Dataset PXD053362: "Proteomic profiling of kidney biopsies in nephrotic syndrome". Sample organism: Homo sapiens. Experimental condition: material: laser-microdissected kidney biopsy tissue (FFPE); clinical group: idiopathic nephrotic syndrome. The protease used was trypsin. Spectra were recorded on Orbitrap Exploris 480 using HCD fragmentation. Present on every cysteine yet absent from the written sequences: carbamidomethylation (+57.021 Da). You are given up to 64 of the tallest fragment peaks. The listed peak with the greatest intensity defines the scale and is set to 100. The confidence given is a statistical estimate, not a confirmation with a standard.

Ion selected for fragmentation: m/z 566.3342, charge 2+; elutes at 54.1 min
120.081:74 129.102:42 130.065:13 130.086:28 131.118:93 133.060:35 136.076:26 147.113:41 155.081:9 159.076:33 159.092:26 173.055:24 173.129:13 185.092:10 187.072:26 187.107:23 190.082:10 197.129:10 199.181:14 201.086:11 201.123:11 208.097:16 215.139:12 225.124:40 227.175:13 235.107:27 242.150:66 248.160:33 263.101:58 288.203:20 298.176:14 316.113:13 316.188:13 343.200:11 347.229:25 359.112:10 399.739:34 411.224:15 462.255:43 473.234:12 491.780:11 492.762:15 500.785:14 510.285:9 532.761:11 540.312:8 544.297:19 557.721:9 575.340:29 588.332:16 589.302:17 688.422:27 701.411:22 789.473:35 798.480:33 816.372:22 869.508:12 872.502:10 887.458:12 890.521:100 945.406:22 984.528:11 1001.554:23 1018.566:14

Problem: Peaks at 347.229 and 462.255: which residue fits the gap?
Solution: The gap amounts to 115.026; the matching residue is aspartate (D) at residue mass 115.027.

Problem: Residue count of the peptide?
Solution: The peptide is 10 residues long.

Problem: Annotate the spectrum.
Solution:
y1+	147.113
y2+	248.160
y3+	347.229
y4+	462.255
y5+	575.340
y6+	688.422
y7+	789.473
y8+	890.521
b2+	242.150
b3+	343.200
y1-H2O+	129.102
y1-NH3+	130.086
y8-H2O+	872.502
y9-NH3+	1001.554
y9-H2O++	500.785
b2-NH3+	225.124
int TTL-H2O	298.176
int TTL	316.188

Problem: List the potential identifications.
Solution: LQTTLLDVTK (99%)

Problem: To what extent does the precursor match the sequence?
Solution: From the calculated m/z, 566.3346, an error of -0.7 ppm follows.